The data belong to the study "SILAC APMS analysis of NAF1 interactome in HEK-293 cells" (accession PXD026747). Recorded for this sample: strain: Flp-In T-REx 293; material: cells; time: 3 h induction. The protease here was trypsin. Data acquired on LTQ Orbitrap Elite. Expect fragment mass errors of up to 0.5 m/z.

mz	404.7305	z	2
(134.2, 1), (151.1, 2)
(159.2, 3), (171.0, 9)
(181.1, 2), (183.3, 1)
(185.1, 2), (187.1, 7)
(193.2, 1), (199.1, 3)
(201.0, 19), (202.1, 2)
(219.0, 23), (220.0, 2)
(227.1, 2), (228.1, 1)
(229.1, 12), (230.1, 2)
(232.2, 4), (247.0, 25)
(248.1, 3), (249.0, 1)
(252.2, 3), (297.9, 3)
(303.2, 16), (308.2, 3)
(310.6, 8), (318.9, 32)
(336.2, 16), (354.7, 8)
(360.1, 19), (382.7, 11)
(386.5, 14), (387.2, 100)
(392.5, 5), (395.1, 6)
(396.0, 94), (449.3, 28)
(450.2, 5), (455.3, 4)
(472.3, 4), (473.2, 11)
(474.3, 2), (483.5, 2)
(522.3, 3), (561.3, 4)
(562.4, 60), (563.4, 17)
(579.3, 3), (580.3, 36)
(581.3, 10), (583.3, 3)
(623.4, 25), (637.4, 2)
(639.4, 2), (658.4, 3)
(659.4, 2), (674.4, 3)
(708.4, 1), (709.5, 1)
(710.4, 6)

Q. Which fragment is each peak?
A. 151.1 -> y1; 219.0 -> a2; 229.1 -> b2-H2O; 247.0 -> b2; 336.2 -> y3; 360.1 -> b3; 396.0 -> parent-H2O 2+; 449.3 -> y4; 450.2 -> y4 isotope; 455.3 -> b4-H2O; 473.2 -> b4; 474.3 -> b4 isotope; 562.4 -> y5; 563.4 -> y5 isotope; 658.4 -> b6; 659.4 -> b6 isotope

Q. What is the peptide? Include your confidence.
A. DMLLANK(+4.03) (highly likely, 95%)

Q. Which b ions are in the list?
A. b2, b3, b4 and b6.

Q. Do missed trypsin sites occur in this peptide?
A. None were missed.

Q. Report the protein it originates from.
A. Putative ribosomal protein uL10-like (RPLP0P6, Q8NHW5), residues 100 to 106; the same sequence is also encoded elsewhere (other genes: 1).

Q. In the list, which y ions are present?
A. y1, y3, y4 and y5.